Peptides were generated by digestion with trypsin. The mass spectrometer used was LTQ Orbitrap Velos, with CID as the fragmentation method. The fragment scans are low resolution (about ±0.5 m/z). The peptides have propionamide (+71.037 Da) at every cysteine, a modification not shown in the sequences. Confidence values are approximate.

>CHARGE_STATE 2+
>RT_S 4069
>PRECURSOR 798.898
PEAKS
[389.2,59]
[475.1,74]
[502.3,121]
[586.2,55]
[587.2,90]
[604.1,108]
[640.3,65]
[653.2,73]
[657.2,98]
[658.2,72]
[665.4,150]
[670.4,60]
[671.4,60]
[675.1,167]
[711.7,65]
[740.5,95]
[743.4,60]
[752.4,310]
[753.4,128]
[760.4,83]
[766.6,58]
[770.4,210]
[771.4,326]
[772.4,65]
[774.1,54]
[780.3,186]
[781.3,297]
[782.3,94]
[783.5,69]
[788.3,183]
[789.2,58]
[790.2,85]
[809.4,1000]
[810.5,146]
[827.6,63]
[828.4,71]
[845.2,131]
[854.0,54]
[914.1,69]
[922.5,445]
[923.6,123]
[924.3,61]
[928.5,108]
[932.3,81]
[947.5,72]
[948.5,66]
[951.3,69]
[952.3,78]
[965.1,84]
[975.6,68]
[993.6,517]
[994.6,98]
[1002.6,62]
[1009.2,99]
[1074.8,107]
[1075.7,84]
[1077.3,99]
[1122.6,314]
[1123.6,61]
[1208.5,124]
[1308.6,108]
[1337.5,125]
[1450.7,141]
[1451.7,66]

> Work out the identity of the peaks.
389.2,y3 +EIK
502.3,y4 +L
665.4,y5 +Y
752.4,y6 +S
809.4,y7 +G
922.5,y8 +L
993.6,y9 +A
1122.6,y10 +E
1308.6,y11 +W
475.1,b4
604.1,b5 +E
675.1,b6 +A
788.3,b7 +L
845.2,b8 +G
932.3,b9 +S
1208.5,b11 +YL
1337.5,b12 +E
1450.7,b13 +I
975.6,y9-H2O
586.2,b5-H2O
587.2,b5-NH3
657.2,b6-H2O
770.4,b7-H2O
771.4,b7-NH3
828.4,b8-NH3
760.4,a7
790.2,precursor-H2O++
753.4,y6 isotope
772.4,b7-NH3 isotope
789.2,b7 isotope
810.5,y7 isotope
923.6,y8 isotope
994.6,y9 isotope
1123.6,y10 isotope
1451.7,b13 isotope

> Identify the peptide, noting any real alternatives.
  SSNWEALGSYLEIK, probability 0.99

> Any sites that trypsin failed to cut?
Count: 0.

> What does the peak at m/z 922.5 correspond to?
m/z 922.5 represents y8, namely the last 8 residues (LGSYLEIK), charge 1+.

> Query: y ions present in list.
y3, y4, y5, y6, y7, y8, y9, y10 and y11.